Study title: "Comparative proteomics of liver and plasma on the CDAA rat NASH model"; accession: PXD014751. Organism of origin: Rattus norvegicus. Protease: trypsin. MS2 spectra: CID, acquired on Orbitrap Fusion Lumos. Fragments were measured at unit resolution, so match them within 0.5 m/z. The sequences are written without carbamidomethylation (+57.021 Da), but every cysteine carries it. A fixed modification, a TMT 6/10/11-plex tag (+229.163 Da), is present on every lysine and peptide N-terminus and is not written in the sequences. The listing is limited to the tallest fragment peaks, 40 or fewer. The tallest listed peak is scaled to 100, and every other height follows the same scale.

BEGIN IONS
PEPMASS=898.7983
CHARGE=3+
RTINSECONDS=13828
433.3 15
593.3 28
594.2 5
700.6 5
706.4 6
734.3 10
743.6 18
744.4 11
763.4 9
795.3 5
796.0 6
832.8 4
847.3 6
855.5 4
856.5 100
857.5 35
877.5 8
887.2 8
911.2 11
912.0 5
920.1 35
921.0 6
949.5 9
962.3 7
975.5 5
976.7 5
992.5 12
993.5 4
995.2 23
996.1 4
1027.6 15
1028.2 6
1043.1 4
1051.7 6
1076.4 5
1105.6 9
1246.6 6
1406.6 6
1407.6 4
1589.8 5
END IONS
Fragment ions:
| m/z | ion |
|---|---|
| 433.3 | y2 +GK |
| 593.3 | y3 +C |
| 706.4 | y4 +L |
| 763.4 | y5 +G |
| 877.5 | y6 +N |
| 992.5 | y7 +D |
| 1105.6 | y8 +L |
| 920.1 | y14 2+ |
| 743.6 | b5 |
| 856.5 | b6 +I |
| 1589.8 | b12 |
| 995.2 | b16 2+ |
| 975.5 | y7-NH3 |
| 911.2 | y14-H2O 2+ |
| 594.2 | y3 iso1 |
| 744.4 | b5 iso1 |
| 857.5 | b6 iso1 |
| 993.5 | y7 iso1 |
Match: ASELLIPDDCFVLDNGLCGK
Estimated confidence: 90%
Modified residues: only the fixed ones
Chemical formula: C112[13C]8H194N26[15N]2O37S2
Theoretical neutral mass: 2693.3810 Da
Precursor mass error: -2.9 ppm
Matched intensity: 72%
Backbone bonds with an ion: 9 of 19
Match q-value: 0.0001
Source protein: Macrophage-capping protein (Capg, Q6AYC4)
Protein's organism: Rattus norvegicus
Neutral mass: 2693.373 Da